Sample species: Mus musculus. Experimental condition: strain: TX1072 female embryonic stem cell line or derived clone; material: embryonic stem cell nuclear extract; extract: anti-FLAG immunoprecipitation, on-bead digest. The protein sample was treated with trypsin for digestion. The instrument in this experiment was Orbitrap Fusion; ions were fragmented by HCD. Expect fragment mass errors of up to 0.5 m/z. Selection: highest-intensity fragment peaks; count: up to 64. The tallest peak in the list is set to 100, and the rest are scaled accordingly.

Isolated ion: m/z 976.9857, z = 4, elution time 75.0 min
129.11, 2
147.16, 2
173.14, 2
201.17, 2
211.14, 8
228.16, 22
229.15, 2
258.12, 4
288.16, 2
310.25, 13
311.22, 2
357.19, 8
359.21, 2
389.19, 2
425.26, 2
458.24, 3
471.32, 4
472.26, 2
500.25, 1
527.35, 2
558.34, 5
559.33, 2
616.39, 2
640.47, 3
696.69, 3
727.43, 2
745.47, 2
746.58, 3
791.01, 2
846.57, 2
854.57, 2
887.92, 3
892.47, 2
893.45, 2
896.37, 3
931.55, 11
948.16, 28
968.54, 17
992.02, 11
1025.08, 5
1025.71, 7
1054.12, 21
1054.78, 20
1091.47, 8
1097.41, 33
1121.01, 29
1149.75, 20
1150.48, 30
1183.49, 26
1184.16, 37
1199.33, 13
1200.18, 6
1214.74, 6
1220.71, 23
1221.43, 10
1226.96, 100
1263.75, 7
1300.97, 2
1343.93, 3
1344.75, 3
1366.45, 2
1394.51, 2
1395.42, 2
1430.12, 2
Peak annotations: 147.16: y1 +K; 310.25: y2 +Y; 425.26: y3 +D; 1054.78: y8; 1343.93: y22++; 896.37: y22+++; 1394.51: y23++ +T; 992.02: y25+++ +DA; 1025.08: y26+++ +V; 1054.12: y27+++ +S; 1121.01: y29+++ +AE; 1183.49: y31+++ +TS; 228.16: b2 +VQ; 357.19: b3 +E; 458.24: b4 +T; 616.39: b6 +SA; 745.47: b7 +E; 931.55: b9 +SV; 1199.33: b32+++; 129.11: y1-H2O; 211.14: b2-NH3; 1220.71: y32-H2O+++ or y32-NH3+++
Peptide: VQETSAESVDATSHQLQELRSELLVVTQERDDYK as its M+1 isotope (0.60); or VQETSAESVDATSHQLQELRSELLVVTQ(deam)ERDDYK (0.10); or VQETSAESVDATSHQ(deam)LQELRSELLVVTQERDDYK (0.05); or VQETSAESVDATSHQLQ(deam)ELRSELLVVTQERDDYK (0.05); or another sequence or form (0.20)